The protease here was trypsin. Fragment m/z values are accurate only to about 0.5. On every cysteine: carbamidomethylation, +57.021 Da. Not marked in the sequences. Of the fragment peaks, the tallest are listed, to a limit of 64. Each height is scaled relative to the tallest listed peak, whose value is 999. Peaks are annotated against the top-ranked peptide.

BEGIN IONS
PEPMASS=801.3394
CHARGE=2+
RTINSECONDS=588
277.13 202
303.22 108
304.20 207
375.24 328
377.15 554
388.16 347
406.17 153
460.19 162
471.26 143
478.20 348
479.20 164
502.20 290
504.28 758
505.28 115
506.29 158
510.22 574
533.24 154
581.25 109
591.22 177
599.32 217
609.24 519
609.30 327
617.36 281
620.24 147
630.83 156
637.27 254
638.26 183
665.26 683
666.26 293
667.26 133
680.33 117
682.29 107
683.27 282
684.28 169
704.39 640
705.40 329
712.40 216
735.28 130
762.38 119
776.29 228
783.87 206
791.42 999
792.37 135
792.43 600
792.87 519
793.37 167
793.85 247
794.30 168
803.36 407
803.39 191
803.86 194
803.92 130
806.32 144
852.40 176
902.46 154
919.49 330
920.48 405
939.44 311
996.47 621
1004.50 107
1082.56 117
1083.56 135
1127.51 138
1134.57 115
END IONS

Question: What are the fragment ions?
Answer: 304.20 -> y2+ +ER, 375.24 -> y3+ +A, 504.28 -> y4+ +E, 617.36 -> y5+ +I, 704.39 -> y6+ +S, 791.42 -> y7+ +S, 919.49 -> y8+ +Q, 1082.56 -> y9+ +Y, 277.13 -> b2+ +EM(+15.99), 406.17 -> b3+ +E, 683.27 -> b5+ +NY, 902.46 -> y8-NH3+, 388.16 -> b3-H2O+, 502.20 -> b4-H2O+, 665.26 -> b5-H2O+, 794.30 -> b6-NH3+, 505.28 -> y4+ M+1, 705.40 -> y6+ M+1

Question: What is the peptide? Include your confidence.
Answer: EM(+15.99)ENYQSSIEAER [near certain]

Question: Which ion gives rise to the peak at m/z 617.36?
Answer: The identity of the m/z 617.36 peak is y5+: the last 5 residues (IEAER), charge 1+.

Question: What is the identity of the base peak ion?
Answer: The signal at m/z 791.42 corresponds to y7+, namely the last 7 residues (SSIEAER), charge 1+.

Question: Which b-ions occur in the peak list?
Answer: b2, b3 and b5.